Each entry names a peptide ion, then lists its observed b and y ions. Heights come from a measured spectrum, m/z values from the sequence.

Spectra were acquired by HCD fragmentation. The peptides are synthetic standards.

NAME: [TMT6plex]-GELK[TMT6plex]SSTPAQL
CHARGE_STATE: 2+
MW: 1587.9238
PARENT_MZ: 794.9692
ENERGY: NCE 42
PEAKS
132.102 -> I=70 "y1"
260.160 -> I=180 "y2"
287.192 -> I=160 "b1"
331.198 -> I=70 "y3"
416.234 -> I=669 "b2"
428.250 -> I=220 "y4"
487.308 -> I=270 "b5++"
529.318 -> I=330 "b3"
530.814 -> I=759 "y8++"
581.348 -> I=999 "b7++"
629.874 -> I=100 "b8++"
665.393 -> I=420 "b9++"
729.422 -> I=300 "b10++"
886.576 -> I=190 "b4"
973.608 -> I=110 "b5"
1060.620 -> I=140 "y8"
1161.688 -> I=110 "b7"
1302.747 -> I=40 "y10"
1329.778 -> I=20 "b9"

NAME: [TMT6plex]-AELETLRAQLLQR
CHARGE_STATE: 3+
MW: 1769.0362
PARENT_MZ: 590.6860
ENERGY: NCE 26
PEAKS
549.841 -> I=999 "y9++"
672.377 -> I=500 "b4"
734.440 -> I=500 "b11++"
798.470 -> I=999 "b12++"

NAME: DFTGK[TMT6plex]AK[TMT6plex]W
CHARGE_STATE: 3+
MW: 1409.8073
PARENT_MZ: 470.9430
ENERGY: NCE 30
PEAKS
205.097 -> I=140 "y1"
263.103 -> I=180 "b2"
364.150 -> I=40 "b3"
495.829 -> I=100 "y4++"
524.339 -> I=689 "y5++"
562.355 -> I=130 "y2"
574.863 -> I=999 "y6++"
603.866 -> I=260 "b7++"
633.392 -> I=170 "y3"

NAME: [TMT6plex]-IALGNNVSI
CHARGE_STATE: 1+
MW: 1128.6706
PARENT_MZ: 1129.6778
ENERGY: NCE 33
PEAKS
343.254 -> I=659 "b1"
414.291 -> I=999 "b2"
527.375 -> I=759 "b3"
584.397 -> I=370 "b4"
698.440 -> I=410 "b5"
716.394 -> I=20 "y7"
787.431 -> I=40 "y8"
812.483 -> I=999 "b6"
911.551 -> I=599 "b7"
998.583 -> I=240 "b8"

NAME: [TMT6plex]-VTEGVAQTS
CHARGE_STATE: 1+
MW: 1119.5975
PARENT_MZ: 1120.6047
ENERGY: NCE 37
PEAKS
329.239 -> I=430 "b1"
430.286 -> I=250 "b2"
559.329 -> I=420 "b3"
616.350 -> I=999 "b4"
715.419 -> I=529 "b5"
786.456 -> I=310 "b6"
914.514 -> I=150 "b7"
1015.562 -> I=30 "b8"

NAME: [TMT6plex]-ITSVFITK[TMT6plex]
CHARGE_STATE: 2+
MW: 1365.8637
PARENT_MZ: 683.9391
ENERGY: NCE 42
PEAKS
343.254 -> I=999 "b1"
376.276 -> I=819 "y1"
444.302 -> I=440 "b2"
477.323 -> I=769 "y2"
531.334 -> I=679 "b3"
590.407 -> I=340 "y3"
630.402 -> I=539 "b4"
737.476 -> I=280 "y4"
777.471 -> I=300 "b5"
836.544 -> I=40 "y5"
890.555 -> I=60 "b6"
923.576 -> I=50 "y6"
991.603 -> I=30 "b7"
1024.624 -> I=80 "y7"